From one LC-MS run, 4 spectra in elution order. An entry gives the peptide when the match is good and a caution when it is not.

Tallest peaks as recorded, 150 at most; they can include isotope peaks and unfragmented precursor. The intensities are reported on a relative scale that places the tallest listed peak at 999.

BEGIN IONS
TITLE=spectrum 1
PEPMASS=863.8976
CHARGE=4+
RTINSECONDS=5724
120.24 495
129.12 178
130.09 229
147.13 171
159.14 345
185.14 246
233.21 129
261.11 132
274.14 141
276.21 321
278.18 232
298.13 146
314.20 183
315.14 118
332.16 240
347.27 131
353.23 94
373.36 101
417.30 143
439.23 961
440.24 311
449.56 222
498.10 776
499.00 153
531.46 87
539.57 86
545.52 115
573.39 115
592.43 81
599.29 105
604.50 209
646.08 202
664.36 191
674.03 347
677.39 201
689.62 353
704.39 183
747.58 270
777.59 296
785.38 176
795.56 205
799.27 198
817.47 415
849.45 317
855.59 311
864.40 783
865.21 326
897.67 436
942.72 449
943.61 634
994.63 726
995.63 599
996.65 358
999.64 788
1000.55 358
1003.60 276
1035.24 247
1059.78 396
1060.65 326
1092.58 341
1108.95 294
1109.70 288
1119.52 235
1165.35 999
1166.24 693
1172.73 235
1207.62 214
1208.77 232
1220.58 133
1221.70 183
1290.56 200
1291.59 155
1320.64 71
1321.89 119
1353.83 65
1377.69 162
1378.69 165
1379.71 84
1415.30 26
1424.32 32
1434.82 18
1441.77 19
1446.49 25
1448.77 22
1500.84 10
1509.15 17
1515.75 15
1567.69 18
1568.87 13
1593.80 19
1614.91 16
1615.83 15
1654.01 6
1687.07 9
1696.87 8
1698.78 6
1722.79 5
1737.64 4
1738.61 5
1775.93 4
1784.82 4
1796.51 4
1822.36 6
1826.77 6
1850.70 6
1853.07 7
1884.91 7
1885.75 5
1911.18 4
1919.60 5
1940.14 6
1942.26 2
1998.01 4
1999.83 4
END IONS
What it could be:
1. FRC[Dioxidation]PEALFQPSFLGMESCGIHETTFNSIMK [unlikely, 30%]
2. other [likely, 70%]
Assigned peaks:
mz,ion
120.24,immonium F
129.12,y1-H2O
130.09,y1-NH3
147.13,y1
261.11,y2-NH3
276.21,a2
278.18,y2
373.36,y3-H2O
439.23,b3
440.24,b3 isotope
592.43,y5
689.62,y12^2+
785.38,b13^2+
849.45,b7
942.72,y17^2+
999.64,y18^2+
1165.35,y21^2+
1207.62,y10
1221.70,b10
1290.56,b11-H2O
1291.59,b11-H2O isotope
1320.64,y11
1377.69,y12
1378.69,y12 isotope
1696.87,y15
1884.91,y17
1998.01,y18

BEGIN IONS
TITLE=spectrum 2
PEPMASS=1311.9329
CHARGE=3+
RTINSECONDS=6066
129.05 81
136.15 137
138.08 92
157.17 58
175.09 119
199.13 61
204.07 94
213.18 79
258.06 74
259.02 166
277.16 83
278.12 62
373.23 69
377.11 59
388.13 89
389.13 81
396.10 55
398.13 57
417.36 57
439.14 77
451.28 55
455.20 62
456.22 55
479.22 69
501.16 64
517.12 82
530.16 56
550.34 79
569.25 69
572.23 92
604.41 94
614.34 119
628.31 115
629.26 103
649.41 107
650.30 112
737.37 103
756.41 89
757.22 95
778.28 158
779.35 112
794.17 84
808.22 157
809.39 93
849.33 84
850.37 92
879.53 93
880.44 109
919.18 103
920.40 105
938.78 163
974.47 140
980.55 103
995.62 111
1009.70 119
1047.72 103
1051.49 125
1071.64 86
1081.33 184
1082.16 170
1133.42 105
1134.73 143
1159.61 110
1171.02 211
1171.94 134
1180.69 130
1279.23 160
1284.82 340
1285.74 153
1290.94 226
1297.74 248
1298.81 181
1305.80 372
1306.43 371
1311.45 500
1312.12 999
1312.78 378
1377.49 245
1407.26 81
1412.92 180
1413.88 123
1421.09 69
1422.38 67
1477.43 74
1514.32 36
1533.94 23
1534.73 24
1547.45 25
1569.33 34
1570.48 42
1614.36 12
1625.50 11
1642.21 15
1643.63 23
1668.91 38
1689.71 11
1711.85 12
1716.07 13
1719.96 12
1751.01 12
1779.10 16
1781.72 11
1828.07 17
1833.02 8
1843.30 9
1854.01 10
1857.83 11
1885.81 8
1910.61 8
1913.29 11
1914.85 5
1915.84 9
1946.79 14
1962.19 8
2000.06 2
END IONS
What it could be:
1. EM[Oxidation]EENFALEAANYQDTIGRLQDEIQNMKEEMAR selected as M+1 [likely, 80%]
2. other [unlikely, 20%]
Assigned peaks:
mz,ion
136.15,immonium Y
157.17,y1-H2O
175.09,y1
277.16,b2
377.11,y3
388.13,b3-H2O
517.12,b4-H2O
649.41,b5
650.30,y16^3+
778.28,b6-H2O
849.33,b7-H2O
850.37,b7-NH3
974.47,y16^2+
980.55,b8
1081.33,y18^2+
1284.82,y21^2+
1305.80,p-H2O^3+
1377.49,y23^2+
1412.92,y24^2+
1477.43,y25^2+
1533.94,y26^2+
1569.33,y27^2+
1779.10,b30^2+

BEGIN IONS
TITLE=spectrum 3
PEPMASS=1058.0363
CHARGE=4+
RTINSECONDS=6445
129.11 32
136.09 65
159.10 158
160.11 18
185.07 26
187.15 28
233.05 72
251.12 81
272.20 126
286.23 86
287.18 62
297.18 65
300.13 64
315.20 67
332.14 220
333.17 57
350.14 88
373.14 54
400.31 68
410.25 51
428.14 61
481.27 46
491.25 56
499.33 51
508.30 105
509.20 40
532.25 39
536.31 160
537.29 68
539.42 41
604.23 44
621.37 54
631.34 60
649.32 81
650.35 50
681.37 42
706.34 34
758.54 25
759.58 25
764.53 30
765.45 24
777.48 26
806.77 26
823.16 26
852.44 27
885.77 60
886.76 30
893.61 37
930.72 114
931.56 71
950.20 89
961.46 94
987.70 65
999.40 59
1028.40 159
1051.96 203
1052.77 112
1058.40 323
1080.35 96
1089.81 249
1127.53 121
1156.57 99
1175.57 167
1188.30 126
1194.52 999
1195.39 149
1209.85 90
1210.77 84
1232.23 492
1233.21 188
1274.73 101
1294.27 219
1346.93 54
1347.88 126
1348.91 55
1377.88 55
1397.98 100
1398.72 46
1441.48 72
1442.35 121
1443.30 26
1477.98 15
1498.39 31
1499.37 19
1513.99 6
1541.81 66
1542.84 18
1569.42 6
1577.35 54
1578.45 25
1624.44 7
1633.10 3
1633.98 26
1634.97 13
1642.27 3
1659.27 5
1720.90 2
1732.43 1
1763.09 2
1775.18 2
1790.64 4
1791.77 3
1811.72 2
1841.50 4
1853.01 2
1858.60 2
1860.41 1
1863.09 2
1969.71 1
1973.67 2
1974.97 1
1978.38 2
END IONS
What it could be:
1. YSVWIGGSILASLSTFQQMWISKQEYDESGPSIVHRK selected as M+1 [possible, 45%]
2. YSVWIGGSILASLSTFQQMWISKQ[Deamidated]EYDESGPSIVHRK [unlikely, 20%]
3. YSVWIGGSILASLSTFQ[Deamidated]QMWISKQEYDESGPSIVHRK [unlikely, 5%]
4. YSVWIGGSILASLSTFQQ[Deamidated]MWISKQEYDESGPSIVHRK [unlikely, 5%]
5. other [unlikely, 25%]
Assigned peaks under the best match:
mz,ion
129.11,y1-H2O
159.10,immonium W
233.05,b2-H2O
251.12,b2
286.23,y2-NH3
332.14,b3-H2O
350.14,b3
508.30,a4
536.31,b4
537.29,b4 isotope
539.42,y4
621.37,a5
631.34,b5-H2O
649.32,b5
706.34,b6
823.16,y14^2+
893.61,y8
930.72,y16^2+
1051.96,y27^3+
1080.35,y18^2+
1209.85,y20^2+
1347.88,b13 or b24-H2O^2+
1397.98,y23^2+
1441.48,y24^2+

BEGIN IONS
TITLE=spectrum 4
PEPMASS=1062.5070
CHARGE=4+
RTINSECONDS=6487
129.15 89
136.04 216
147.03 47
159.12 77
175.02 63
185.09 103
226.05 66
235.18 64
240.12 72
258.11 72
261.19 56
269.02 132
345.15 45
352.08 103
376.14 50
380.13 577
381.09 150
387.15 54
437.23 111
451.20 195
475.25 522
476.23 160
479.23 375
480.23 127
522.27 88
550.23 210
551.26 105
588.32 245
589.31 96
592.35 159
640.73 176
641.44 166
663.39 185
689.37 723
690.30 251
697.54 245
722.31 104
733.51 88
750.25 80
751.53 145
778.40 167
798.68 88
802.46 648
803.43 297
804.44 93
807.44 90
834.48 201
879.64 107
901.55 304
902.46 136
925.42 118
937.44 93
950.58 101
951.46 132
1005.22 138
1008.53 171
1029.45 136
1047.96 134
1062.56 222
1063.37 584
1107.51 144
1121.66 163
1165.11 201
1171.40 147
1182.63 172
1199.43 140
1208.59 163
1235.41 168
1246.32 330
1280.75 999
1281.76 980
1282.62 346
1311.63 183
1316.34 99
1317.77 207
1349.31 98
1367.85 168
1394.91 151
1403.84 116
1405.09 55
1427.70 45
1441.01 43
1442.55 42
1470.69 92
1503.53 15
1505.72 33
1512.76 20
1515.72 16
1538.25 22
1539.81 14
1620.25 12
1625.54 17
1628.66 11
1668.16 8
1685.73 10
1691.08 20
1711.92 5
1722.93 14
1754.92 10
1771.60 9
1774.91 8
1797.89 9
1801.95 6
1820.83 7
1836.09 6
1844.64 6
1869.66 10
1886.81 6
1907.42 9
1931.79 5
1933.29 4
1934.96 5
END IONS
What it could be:
1. LCYVALDFEQEMATAASSSSLEKSYELPD[Dehydrated]GQVITIGNER [probable, 85%]
2. other [unlikely, 15%]
PTMs: dehydration on D29 | Theoretical neutral mass: 4246.0086 Da | Intensity explained: 54%
Assigned peaks:
mz,ion
136.04,immonium Y
175.02,y1
240.12,b4^2+
345.15,y6^2+
380.13,b3
381.09,b3 isotope
451.20,y8^2+ or a4
475.25,y4
476.23,y4 isotope
479.23,b4
480.23,b4 isotope
522.27,a5
550.23,b5
588.32,y5
589.31,y5 isotope
592.35,y11^2+
663.39,b6
689.37,y6
690.30,y6 isotope
697.54,y13^2+
778.40,b7
802.46,y7
803.43,y7 isotope
901.55,y8
902.46,y8 isotope
925.42,b8
1029.45,y9
1165.11,b22-H2O^2+
1182.63,b10
1246.32,y23^2+
1280.75,y12
1311.63,b11
1367.85,y26^2+
1427.70,b26^2+
1442.55,b12
1505.72,y14-NH3

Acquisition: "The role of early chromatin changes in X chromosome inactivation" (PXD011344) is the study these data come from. Taxonomy: Mus musculus. Proteins were proteolysed with trypsin. Measured on Orbitrap Fusion (HCD). Low-resolution MS/MS; allow 0.5 m/z on fragment masses.